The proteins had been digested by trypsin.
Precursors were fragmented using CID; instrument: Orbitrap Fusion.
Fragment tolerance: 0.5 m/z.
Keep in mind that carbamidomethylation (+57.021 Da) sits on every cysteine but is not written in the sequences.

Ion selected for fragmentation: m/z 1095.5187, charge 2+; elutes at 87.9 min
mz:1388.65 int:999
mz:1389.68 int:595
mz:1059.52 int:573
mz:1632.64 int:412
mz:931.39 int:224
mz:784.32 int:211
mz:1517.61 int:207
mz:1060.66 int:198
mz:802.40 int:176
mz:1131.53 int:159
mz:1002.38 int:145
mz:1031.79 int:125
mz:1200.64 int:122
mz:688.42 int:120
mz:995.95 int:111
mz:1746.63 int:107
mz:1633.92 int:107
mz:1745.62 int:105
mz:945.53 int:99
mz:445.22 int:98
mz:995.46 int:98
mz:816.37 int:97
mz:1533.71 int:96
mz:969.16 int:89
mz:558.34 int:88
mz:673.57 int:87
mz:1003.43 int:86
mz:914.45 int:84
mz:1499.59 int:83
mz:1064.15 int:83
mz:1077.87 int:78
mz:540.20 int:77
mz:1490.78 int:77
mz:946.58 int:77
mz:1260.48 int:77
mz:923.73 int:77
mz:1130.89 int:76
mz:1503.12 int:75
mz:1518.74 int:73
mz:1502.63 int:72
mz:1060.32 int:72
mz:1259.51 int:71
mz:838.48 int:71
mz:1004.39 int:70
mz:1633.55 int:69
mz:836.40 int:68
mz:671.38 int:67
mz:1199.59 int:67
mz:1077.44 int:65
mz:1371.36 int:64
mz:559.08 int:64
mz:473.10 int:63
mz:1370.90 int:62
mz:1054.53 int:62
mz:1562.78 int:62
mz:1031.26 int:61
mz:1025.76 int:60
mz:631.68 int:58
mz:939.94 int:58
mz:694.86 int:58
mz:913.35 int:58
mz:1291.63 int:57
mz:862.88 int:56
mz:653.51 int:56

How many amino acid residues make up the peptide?
Residue count: 21.

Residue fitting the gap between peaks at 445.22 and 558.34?
Spacing 113.12 -> leucine or isoleucine (L/I), residue mass 113.08.

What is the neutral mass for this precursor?
Mass (neutral) 2189.023 Da, computed as (m/z − 1.00728) × 2.

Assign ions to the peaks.
688.42 y(7); 816.37 y(8); 931.39 y(9); 1002.38 y(10); 1059.52 y(11); 1291.63 y(13); 1388.65 y(14); 694.86 y(14)(2+); 1517.61 y(15); 1632.64 y(16); 995.95 y(19)(2+); 445.22 b(4); 558.34 b(5); 802.40 b(7); 1131.53 b(10); 1259.51 b(12); 1502.63 b(14); 671.38 y(7)-NH3; 913.35 y(9)-H2O; 914.45 y(9)-NH3; 1499.59 y(15)-H2O; 540.20 b(5)-H2O; 784.32 b(7)-H2O; 1003.43 y(10) isotope; 1389.68 y(14) isotope; 1518.74 y(15) isotope; 1633.55 y(16) isotope

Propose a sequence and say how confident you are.
TVLMIDEPTMGADQGNGEALK - 99%

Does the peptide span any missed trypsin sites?
None were missed.

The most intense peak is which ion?
m/z 1388.65, ion y(14), the last 14 residues (PTMGADQGNGEALK), charge 1+.